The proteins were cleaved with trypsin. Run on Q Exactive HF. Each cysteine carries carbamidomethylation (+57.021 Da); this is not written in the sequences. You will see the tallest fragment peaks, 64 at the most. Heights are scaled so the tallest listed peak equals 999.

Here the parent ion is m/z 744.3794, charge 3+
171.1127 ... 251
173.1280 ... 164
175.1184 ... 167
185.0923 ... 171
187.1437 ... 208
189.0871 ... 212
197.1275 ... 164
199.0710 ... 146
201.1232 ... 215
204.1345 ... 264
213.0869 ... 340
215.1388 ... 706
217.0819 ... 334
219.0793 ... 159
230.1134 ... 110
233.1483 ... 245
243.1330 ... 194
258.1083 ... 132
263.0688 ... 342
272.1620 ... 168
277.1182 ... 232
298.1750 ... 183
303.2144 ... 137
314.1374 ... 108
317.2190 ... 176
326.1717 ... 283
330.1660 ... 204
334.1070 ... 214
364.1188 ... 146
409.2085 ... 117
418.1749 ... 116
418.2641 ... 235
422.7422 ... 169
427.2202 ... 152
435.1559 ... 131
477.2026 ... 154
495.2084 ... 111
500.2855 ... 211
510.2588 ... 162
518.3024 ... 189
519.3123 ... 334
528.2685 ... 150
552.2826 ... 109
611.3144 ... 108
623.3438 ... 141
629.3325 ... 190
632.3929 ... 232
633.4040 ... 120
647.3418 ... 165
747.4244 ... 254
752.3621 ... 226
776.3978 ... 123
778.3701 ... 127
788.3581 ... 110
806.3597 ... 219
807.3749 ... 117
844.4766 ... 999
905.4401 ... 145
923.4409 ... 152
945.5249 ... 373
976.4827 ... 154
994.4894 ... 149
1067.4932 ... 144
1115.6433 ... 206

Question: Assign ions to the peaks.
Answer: y2 +GK = 204.1345 | y3 +L = 317.2190 | y4 +T = 418.2641 | y5 +T = 519.3123 | y6 +I = 632.3929 | y7 +D = 747.4244 | y8 +P = 844.4766 | y8^2 = 422.7422 | y9 +T = 945.5249 | y11 +GI = 1115.6433 | b2 +LS = 201.1232 | b8 = 806.3597 | y12-NH3^2 = 623.3438 | b8-H2O = 788.3581 | a2 = 173.1280 | a8 = 778.3701 | internal GIT = 272.1620 | internal PDI = 326.1717 | internal DIT = 330.1660 | internal ITPD = 427.2202 | internal PDITT = 528.2685

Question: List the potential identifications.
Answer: LSYGGAQEYFGITPDITTLGK
P(correct): 99%

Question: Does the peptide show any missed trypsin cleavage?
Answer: Count: 0.

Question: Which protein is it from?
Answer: Glutamate-1-semialdehyde 2,1-aminomutase, chloroplastic (GSA1, P45621), residues 286 to 306 (shared; other genes: 2).